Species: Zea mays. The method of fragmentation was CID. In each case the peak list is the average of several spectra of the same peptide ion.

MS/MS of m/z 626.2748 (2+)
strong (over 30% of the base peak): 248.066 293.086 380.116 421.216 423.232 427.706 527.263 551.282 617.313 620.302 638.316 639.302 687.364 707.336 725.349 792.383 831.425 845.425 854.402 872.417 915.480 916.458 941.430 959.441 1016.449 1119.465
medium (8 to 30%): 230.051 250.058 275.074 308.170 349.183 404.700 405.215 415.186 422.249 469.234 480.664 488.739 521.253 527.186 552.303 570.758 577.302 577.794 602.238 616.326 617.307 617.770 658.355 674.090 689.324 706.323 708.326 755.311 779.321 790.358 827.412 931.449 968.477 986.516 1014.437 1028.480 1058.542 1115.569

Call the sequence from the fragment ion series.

Precursor (2+) at m/z 626.2748: neutral mass 1250.535 Da.

Reading the y ions from the C-terminus, with water plus a proton (19.018) as the start:
y? 293.086: +274.068 = a stretch of undetermined residues
y? 380.116: +87.030 = S
y? 527.186: +147.070 = F
Last y ion to whole peptide (MH+): 724.36 = a stretch of undetermined residues

b series, read from the N-terminus, starting from a proton (1.007):
b? 423.232: +422.225 = a stretch of undetermined residues
b? 551.282: +128.050 = Q
b? 638.316: +87.034 = S
b? 725.349: +87.033 = S
b? 872.417: +147.068 = F
b? 959.441: +87.024 = S
b? 1119.465: +160.024 = perhaps C + G (order unknown)
Last b -> MH+ - H2O (whole peptide): 114.07 = N

Putting the steps together: <gap 422.225>QSSFS<gap 160.024>N. This is not a full sequence.

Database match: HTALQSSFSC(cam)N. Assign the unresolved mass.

422.225: HTAL, 422.228 by calculation
160.024: C(cam), 160.031 by calculation
Peptide mass: 1250.535 Da (calculated).

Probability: 0.99
Annotated peaks: 230.051 (int SC(cam)-H2O); 248.066 (int SC(cam)); 275.074 (y2-H2O); 293.086 (y2); 380.116 (y3); 405.215 (b4-H2O); 423.232 (b4); 427.706 (b8-H2O 2+); 527.186 (y4); 551.282 (b5); 620.302 (b6-H2O); 638.316 (b6); 707.336 (b7-H2O); 708.326 (b7-NH3); 725.349 (b7); 854.402 (b8-H2O); 872.417 (b8); 931.449 (a9); 941.430 (b9-H2O); 959.441 (b9); 1119.465 (b10)